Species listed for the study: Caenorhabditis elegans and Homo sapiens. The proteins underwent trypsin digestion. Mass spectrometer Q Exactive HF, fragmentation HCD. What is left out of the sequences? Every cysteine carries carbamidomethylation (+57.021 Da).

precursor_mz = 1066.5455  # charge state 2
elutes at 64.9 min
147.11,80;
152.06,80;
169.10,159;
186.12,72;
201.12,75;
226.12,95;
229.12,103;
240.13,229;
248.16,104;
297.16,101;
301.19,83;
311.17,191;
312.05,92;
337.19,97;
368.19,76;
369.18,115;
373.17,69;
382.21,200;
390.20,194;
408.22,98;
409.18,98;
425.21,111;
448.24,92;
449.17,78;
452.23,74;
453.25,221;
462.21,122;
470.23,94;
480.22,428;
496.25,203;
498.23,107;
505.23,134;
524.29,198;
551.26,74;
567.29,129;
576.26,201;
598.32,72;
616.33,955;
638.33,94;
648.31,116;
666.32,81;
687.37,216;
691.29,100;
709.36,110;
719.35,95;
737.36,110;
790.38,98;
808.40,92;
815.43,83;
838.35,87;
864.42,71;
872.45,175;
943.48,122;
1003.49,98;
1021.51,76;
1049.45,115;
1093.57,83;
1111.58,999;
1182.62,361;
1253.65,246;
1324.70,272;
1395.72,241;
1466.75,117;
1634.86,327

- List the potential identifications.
  GAGSGPAPAAAAAAPAAGGAAPAAETK
Conf.: confident, 99%

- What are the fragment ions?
  147.11 is y1 | 169.10 is int(PA) | 226.12 is int(GPA) | 240.13 is int(APA) | 248.16 is y2 | 297.16 is int(PAAG) | 311.17 is int(APAA) | 337.19 is int(PAPA) | 369.18 is int(PAAE) | 373.17 is int(AAET) | 382.21 is int(PAAAA) | 408.22 is int(PAPAA) | 409.18 is b6-H2O | 425.21 is int(PAAGGA) | 448.24 is y4 | 453.25 is int(PAAAAA) | 470.23 is a7 | 480.22 is b7-H2O | 498.23 is b7 | 598.32 is y6-H2O | 616.33 is y6 | 638.33 is a9 | 648.31 is b9-H2O | 666.32 is b9 | 687.37 is y7 | 709.36 is a10 | 719.35 is b10-H2O | 737.36 is b10 | 790.38 is b11-H2O | 808.40 is b11 | 815.43 is y9 | 872.45 is y10 | 943.48 is y11 | 1003.49 is b14-H2O | 1021.51 is b14 | 1093.57 is y13-H2O | 1111.58 is y13 | 1182.62 is y14 | 1253.65 is y15 | 1324.70 is y16 | 1395.72 is y17 | 1466.75 is y18 | 1634.86 is y20

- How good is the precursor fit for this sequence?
  Calc. m/z 1066.5402, error +5.0 ppm.